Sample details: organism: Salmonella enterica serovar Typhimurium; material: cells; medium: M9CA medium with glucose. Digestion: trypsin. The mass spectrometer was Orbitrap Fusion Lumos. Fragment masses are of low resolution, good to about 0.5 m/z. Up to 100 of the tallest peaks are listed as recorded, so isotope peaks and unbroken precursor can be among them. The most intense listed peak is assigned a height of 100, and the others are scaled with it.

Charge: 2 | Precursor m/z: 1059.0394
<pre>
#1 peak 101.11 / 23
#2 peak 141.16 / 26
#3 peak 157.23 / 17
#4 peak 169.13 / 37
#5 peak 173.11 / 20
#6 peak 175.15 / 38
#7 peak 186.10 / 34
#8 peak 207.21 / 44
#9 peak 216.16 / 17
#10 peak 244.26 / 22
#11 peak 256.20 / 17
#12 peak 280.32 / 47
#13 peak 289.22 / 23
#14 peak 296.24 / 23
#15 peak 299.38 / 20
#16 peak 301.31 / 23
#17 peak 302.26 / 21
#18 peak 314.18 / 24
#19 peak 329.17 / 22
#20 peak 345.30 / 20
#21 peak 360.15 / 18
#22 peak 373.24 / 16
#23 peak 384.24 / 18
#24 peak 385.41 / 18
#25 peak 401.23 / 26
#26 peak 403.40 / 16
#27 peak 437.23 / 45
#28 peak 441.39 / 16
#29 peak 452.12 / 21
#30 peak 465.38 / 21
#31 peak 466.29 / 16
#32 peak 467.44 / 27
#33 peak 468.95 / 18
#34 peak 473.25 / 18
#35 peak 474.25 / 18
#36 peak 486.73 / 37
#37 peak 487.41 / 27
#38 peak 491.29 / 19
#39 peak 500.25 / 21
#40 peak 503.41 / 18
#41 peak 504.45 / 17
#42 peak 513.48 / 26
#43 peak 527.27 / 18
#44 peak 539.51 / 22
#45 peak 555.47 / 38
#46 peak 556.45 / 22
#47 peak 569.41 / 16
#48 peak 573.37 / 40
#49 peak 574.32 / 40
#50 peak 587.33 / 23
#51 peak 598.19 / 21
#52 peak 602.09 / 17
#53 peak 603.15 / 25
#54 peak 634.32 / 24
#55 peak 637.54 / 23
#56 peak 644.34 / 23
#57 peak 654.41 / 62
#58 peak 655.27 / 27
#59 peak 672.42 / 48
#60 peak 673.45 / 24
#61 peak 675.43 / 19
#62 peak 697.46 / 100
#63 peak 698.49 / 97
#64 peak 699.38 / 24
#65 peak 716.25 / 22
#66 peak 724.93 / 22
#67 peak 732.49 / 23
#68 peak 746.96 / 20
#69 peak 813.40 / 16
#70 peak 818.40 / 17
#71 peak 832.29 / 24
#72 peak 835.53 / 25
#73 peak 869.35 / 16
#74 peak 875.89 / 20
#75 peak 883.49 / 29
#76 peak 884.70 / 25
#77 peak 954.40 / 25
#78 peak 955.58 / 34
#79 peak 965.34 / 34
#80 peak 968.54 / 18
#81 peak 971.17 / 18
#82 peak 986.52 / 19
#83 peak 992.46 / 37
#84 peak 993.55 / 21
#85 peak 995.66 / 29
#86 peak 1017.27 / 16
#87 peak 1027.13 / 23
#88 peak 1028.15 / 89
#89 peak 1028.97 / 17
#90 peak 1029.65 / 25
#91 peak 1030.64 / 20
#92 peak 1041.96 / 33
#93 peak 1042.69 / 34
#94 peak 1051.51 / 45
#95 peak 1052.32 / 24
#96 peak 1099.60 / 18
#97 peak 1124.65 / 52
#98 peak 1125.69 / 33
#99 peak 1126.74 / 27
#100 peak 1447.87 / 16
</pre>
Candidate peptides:
- TAQK[+57.0215]SVYGTGIAADGHTLNR (confidence 75%)
Precursor neutral mass: 2116.064 Da
Explained peaks:
| m/z | ion |
|---|---|
| 157.23 | y1-H2O |
| 173.11 | b2 |
| 175.15 | y1 |
| 289.22 | y2 |
| 301.31 | b3 |
| 384.24 | y3-H2O |
| 503.41 | y4 |
| 573.37 | b5 |
| 654.41 | b6-H2O |
| 655.27 | b6-H2O M+1 |
| 672.42 | b6 |
| 673.45 | b6 M+1 |
| 697.46 | y6 |
| 818.40 | b7-NH3 |
| 835.53 | b7 |
| 883.49 | y8 |
| 954.40 | y9 |
| 993.55 | b9 |
| 1124.65 | y11 |
| 1125.69 | y11 M+1 |